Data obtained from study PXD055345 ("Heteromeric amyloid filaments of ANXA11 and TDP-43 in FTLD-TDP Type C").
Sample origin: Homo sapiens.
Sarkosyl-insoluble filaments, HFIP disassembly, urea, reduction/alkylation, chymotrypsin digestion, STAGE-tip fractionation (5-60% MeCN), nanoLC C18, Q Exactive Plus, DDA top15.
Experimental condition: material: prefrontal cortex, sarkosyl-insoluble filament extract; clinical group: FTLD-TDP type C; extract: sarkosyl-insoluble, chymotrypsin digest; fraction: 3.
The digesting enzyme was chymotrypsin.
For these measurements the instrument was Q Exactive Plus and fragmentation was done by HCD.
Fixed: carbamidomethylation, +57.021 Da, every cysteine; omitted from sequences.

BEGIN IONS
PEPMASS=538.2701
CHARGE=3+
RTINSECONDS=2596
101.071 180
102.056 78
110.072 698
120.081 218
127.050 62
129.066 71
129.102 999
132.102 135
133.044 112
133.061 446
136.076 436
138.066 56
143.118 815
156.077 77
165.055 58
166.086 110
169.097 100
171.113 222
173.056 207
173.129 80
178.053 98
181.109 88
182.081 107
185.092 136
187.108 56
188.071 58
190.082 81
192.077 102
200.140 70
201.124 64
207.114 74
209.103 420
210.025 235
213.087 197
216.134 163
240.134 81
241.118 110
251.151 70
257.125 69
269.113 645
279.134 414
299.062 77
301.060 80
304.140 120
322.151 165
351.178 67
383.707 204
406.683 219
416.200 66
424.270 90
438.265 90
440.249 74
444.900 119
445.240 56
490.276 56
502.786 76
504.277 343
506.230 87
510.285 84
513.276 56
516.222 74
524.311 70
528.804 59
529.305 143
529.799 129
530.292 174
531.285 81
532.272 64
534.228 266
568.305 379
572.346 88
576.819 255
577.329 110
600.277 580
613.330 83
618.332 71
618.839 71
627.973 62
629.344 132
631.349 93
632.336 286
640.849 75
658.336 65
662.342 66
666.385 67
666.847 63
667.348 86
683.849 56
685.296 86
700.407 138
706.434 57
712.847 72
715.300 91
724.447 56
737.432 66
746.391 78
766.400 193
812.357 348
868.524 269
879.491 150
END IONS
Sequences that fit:
  GISKSVQTPDPSHPY (prob. 99%)
Precursor error: -0.5 ppm | Intensity explained: 31% | Bond coverage: 7 of 14 | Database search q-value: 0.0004 | Source protein: Proton-coupled zinc antiporter SLC30A9, mitochondrial (SLC30A9, Q6PML9) | Position in protein: 286-300 | Measured neutral mass: 1611.788 Da | Residues the ladder does not order: G1-I2, S3-V6, Q7-T8, P11-H13
Fragment annotation:
101.07	Q immonium
110.07	H immonium
136.08	Y immonium
143.12	a2
171.11	b2
182.08	y1
240.13	b3-H2O
279.13	y2
304.14	int. PSH-H2O
322.15	int. PSH
406.68	y7++
532.27	precursor-H2O+++
534.23	int. PDPSH
572.35	b6
600.28	y5
712.85	y13-H2O++
715.30	y6
812.36	y7